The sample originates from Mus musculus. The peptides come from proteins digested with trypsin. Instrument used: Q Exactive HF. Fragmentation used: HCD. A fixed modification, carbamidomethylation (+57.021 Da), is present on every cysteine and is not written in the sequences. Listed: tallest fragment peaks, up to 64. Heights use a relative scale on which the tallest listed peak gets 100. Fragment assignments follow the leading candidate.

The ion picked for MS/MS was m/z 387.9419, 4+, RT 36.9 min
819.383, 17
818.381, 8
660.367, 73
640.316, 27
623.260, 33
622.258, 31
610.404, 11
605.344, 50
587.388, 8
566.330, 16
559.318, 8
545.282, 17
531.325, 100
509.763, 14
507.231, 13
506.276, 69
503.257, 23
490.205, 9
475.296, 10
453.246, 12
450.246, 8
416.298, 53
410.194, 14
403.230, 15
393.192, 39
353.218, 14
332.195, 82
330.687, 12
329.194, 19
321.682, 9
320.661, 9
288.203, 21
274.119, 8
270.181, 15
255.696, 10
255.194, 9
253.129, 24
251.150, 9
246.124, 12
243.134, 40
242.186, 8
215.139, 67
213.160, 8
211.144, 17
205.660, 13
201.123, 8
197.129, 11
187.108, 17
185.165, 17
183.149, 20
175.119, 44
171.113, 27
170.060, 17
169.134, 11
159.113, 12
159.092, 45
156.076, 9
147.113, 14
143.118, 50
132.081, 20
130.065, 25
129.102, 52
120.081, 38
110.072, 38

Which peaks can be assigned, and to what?
ion	m/z
y1	175.119
y3	329.194
y5	503.257
y6	640.316
y6++	320.661
y10++	509.763
y11++	545.282
b2	274.119
a2	246.124
imm. H	110.072
imm. W	159.092

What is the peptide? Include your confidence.
- WSWAGALHHSSPGR	99%